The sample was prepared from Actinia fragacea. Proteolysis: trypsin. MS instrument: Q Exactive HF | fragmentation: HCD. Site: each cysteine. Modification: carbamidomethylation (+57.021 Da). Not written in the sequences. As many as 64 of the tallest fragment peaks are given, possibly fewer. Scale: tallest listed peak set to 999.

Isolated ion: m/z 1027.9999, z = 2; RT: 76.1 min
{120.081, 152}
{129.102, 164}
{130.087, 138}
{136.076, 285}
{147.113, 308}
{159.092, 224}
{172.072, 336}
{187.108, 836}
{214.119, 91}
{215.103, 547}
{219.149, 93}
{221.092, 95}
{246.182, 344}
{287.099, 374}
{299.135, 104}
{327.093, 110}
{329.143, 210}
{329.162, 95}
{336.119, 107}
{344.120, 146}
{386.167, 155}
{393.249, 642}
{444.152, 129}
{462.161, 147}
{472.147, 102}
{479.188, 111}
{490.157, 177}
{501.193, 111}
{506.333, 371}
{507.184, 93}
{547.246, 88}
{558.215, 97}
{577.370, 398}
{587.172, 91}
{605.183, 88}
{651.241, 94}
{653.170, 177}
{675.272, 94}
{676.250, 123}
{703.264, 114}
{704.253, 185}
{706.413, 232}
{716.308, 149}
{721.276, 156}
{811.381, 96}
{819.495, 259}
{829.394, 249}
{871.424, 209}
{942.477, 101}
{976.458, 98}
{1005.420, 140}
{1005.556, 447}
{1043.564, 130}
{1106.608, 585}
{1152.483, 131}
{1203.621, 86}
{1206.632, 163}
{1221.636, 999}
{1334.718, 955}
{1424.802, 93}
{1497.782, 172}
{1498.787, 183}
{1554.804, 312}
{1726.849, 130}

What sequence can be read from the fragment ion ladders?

Precursor record: m/z 1027.9999 | charge 2+ | neutral mass 2053.985 Da.

y fragments, read from the C-terminus, starting with one water and one proton (19.018):
y1 147.113: +128.095 = K
y2 246.182: +99.069 = V
y3 393.249: +147.067 = F
y4 506.333: +113.084 = L/I
y5 577.370: +71.037 = A
y6 706.413: +129.043 = E
y7 819.495: +113.082 = L/I
y? 1005.556: +186.061 = a mass that would fit W, or A + D, or E + G
y? 1106.608: +101.052 = T
y? 1221.636: +115.028 = D
y? 1334.718: +113.082 = L/I
y? 1497.782: +163.064 = Y
y? 1554.804: +57.022 = G
y? 1726.849: +172.045 = a mass that would fit D + G
Difference between MH+ and the last y ion: 328.14 = residues left unassigned

b series, read from the N-terminus, beginning at a proton (1.007):
b2 215.103: +214.096 = a mass that would fit D + V
b3 329.143: +114.040 = N
b4 386.167: +57.024 = G
b5 501.193: +115.026 = D
b6 558.215: +57.022 = G
b7 721.276: +163.061 = Y

The steps fix [214.096 Da]NGDGYLDT[186.061 Da]LEALFVK, where a mass stands for residues that they leave open. L stands for leucine or isoleucine, which have the same mass.

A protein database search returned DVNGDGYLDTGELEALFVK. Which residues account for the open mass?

214.096 = DV (calculated 214.095)
186.061 = GE (calculated 186.064)
Peptide mass: 2053.984 Da (calculated).

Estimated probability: 99%
Peak assignments: 120.081 (immonium F), 129.102 (y1-H2O), 130.087 (y1-NH3), 136.076 (immonium Y), 147.113 (y1), 172.072 (int(NG)), 187.108 (a2), 214.119 (int(VN)), 215.103 (b2), 221.092 (int(GY)), 246.182 (y2), 287.099 (int(NGD)), 329.143 (b3), 336.119 (int(DGY)), 344.120 (int(NGDG)), 386.167 (b4), 393.249 (y3), 501.193 (b5), 506.333 (y4), 558.215 (b6), 577.370 (y5), 703.264 (b7-H2O), 704.253 (b7-NH3), 706.413 (y6), 721.276 (b7), 819.495 (y7), 1005.556 (y9), 1106.608 (y10), 1203.621 (y11-H2O), 1221.636 (y11), 1334.718 (y12), 1497.782 (y13), 1498.787 (y13 M+1), 1554.804 (y14), 1726.849 (y16)